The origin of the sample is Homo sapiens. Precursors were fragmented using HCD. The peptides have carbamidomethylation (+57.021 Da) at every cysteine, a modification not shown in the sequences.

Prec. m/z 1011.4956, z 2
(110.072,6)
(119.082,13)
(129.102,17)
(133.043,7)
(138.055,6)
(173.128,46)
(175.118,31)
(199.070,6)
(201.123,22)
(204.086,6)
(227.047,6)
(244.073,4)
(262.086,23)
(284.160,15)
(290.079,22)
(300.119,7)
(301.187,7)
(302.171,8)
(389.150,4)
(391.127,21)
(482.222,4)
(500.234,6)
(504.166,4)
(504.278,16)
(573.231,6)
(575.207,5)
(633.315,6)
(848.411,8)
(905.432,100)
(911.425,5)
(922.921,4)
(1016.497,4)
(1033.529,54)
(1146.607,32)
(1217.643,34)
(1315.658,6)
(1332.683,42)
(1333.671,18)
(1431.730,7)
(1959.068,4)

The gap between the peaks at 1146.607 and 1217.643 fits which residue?
That is a gap of 71.036, so it matches alanine (A) (residue mass 71.037).

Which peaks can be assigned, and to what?
133.043 [immonium C(cam)]; 173.128 [a2]; 175.118 [y1]; 201.123 [b2]; 244.073 [int. TC-18]; 262.086 [int. TC]; 284.160 [b3-18]; 290.079 [int. CE]; 302.171 [b3]; 389.150 [int. CEV]; 391.127 [int. TCE]; 504.278 [y4]; 573.231 [b5-18]; 633.315 [y5]; 848.411 [y7]; 905.432 [y8]; 911.425 [y16^2+]; 1016.497 [y9-17]; 1033.529 [y9]; 1146.607 [y10]; 1217.643 [y11]; 1315.658 [y12-17]; 1332.683 [y12]; 1431.730 [y13]

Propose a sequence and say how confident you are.
1. SLTCEVDALKGTNESLER (confident, 99%)

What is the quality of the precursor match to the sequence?
A theoretical m/z of 1011.4940 puts the error at +1.5 ppm.